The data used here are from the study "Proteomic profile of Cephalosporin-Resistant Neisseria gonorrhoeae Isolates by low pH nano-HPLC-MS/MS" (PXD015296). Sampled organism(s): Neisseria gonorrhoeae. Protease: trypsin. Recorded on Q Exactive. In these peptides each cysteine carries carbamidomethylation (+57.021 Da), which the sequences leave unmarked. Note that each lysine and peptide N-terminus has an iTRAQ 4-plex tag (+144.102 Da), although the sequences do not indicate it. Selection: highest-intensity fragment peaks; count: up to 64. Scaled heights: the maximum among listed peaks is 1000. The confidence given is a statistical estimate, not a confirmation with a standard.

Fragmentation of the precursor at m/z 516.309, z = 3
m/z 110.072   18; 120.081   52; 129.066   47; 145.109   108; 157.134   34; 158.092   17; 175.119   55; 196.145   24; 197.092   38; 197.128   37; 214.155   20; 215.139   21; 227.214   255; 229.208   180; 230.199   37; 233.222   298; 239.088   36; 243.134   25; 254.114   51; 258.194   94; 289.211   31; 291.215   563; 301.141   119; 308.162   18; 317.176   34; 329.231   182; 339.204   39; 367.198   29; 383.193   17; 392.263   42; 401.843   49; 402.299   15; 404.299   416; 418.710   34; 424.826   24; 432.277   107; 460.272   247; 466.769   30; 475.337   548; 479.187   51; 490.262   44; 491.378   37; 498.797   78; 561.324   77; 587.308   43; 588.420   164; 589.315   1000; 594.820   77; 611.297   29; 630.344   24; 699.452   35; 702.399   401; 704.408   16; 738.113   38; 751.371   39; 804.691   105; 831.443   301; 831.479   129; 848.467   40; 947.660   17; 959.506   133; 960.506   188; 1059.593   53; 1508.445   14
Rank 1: LAMELEQIALK
Confidence: very strong, 99%
Modifications: only the fixed ones
Monoisotopic mass: 1545.9044 Da
Backbone bonds with an ion: 10 of 10
Precursor neutral mass: 1545.905 Da
Stretches of unproven order: none
Peak assignments: cleaved tag (145.109), int(EL-CO) (215.139), a1 (230.199), int(EL) (243.134), b1 (258.194), y1 (291.215), b2 (329.231), y2 (404.299), a3 (432.277), b3 (460.272), y3 (475.337), a4 (561.324), y4 (588.420), b4 (589.315), y5-NH3 (699.452), b5 (702.399), b6 (831.443), b7 (959.506)